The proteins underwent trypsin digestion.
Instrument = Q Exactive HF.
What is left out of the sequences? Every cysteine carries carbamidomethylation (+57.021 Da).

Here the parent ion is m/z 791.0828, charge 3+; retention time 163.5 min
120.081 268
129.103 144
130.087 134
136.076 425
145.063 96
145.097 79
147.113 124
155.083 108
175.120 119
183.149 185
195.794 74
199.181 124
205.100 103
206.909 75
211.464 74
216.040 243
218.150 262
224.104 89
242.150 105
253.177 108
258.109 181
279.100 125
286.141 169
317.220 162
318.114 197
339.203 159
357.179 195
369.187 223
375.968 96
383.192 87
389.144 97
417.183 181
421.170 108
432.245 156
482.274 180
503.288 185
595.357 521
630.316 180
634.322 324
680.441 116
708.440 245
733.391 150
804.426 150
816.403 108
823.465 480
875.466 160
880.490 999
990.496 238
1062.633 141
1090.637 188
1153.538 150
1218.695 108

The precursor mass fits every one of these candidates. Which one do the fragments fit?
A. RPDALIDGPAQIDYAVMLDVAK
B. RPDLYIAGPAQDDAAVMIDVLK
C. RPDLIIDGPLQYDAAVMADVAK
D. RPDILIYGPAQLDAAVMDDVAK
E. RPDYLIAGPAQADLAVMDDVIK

Answer: C
Per candidate, the matched b and y ions number 5 for A, 3 for B, 19 for C, 8 for D and 2 for E.

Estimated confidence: high, 99%
Identified fragments: 129.103 is y1-H2O, 130.087 is y1-NH3, 136.076 is immonium Y, 147.113 is y1, 155.083 is int. GP, 218.150 is y2, 242.150 is int. LQ, 258.109 is int. DAA, 279.100 is int. YD, 286.141 is int. IDG, 317.220 is y3, 318.114 is int. MAD, 339.203 is int. PLQ, 357.179 is int. DAAV, 369.187 is b3, 383.192 is int. IDGP, 417.183 is int. VMAD, 421.170 is int. YDAA, 432.245 is y4, 482.274 is b4, 503.288 is y5, 595.357 is b5, 634.322 is y6, 680.441 is a6, 708.440 is b6, 733.391 is y7, 804.426 is y8, 823.465 is b7, 875.466 is y9, 880.490 is b8, 990.496 is y10, 1062.633 is a10, 1090.637 is b10, 1153.538 is y11, 1218.695 is b11